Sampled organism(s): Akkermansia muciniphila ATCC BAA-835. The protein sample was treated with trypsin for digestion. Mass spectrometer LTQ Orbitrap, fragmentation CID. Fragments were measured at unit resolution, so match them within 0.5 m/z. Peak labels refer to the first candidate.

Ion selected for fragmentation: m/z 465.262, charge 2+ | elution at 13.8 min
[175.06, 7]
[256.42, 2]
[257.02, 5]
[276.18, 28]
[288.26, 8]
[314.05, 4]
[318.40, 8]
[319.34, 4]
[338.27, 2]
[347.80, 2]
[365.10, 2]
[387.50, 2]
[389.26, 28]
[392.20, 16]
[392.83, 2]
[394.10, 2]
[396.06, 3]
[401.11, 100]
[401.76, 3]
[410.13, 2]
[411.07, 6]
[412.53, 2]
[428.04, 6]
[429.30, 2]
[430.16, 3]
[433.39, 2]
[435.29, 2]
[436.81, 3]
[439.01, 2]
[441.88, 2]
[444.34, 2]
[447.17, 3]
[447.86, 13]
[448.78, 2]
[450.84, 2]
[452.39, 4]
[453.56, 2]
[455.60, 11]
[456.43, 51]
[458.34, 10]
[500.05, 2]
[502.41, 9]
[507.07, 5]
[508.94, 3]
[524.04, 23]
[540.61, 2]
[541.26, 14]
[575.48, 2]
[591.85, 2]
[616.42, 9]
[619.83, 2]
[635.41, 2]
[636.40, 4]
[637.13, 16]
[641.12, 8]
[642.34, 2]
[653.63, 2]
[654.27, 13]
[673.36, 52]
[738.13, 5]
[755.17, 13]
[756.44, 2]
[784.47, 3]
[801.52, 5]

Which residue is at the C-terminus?
Residue: arginine (R).

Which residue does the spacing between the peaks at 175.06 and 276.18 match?
Here the gap is 101.12, a match for threonine (T) with its residue mass of 101.05.

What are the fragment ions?
175.06 = y1; 276.18 = y2; 389.26 = y3; 502.41 = y4; 616.42 = y5; 673.36 = y6; 801.52 = y7; 401.11 = y7++; 436.81 = y8++; 257.02 = b3; 314.05 = b4; 541.26 = b6; 654.27 = b7; 755.17 = b8; 784.47 = y7-NH3; 392.20 = y7-H2O++; 411.07 = b5-NH3; 636.40 = b7-H2O; 456.43 = p-H2O++

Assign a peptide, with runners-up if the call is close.
GAQGNIITR
Posterior probability: 0.99